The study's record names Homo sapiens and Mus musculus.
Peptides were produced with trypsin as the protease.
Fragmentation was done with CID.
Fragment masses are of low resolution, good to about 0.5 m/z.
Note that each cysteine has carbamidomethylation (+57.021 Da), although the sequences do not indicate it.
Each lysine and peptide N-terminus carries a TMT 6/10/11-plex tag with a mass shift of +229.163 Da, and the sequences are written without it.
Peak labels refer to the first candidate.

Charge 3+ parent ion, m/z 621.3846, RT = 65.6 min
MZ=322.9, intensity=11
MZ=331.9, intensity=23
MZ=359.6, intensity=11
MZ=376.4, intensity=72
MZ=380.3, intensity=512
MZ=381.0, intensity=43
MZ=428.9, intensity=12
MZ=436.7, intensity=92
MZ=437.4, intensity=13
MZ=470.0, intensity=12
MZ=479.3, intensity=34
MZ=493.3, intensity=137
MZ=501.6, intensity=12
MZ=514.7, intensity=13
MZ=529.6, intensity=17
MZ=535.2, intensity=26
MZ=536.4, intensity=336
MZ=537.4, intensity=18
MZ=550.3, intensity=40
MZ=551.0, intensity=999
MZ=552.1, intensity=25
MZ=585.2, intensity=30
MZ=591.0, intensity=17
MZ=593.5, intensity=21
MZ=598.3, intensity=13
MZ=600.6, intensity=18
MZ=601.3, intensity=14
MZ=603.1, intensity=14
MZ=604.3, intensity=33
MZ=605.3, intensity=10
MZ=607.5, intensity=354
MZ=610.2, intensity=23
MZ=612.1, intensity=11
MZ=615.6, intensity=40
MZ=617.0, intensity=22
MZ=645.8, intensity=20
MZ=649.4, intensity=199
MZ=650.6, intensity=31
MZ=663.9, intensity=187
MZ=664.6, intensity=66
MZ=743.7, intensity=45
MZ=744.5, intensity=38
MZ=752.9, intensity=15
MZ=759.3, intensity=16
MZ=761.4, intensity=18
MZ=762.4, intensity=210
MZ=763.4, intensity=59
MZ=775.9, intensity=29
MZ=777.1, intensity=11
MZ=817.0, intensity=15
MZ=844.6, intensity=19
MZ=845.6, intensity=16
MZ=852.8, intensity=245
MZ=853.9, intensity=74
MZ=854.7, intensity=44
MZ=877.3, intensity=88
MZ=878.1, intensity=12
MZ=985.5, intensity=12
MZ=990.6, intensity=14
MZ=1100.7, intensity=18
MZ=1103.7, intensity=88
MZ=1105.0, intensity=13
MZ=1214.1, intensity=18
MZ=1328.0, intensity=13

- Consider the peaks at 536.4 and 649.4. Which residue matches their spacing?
  Here the gap is 113.0, a match for leucine or isoleucine (L/I) with its residue mass of 113.1.

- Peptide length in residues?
  10 residues long.

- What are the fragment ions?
  376.4: y1, 380.3: b3(2+), 436.7: b4(2+), 493.3: b5(2+), 536.4: y2, 537.4: y2 iso1, 551.0: b6(2+), 607.5: b7(2+), 610.2: y8(2+), 615.6: prec-H2O(3+), 649.4: y3, 650.6: y3 iso1, 663.9: b8(2+), 762.4: y4, 763.4: y4 iso1, 877.3: y5, 1103.7: y7

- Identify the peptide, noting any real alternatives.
  * KGDIIDIICK (99%)

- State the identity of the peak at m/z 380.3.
  The identity of the m/z 380.3 peak is b3(2+): the first 3 residues (KGD), charge 2+.

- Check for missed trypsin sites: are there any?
  1 skipped, after K1.

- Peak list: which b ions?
  b3, b4, b5, b6, b7 and b8.

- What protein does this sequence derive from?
  SAM domain-containing protein SAMSN-1 (SAMSN1, Q9NSI8, Homo sapiens), residues 188 to 197 (not unique: other genes encoding it, 2).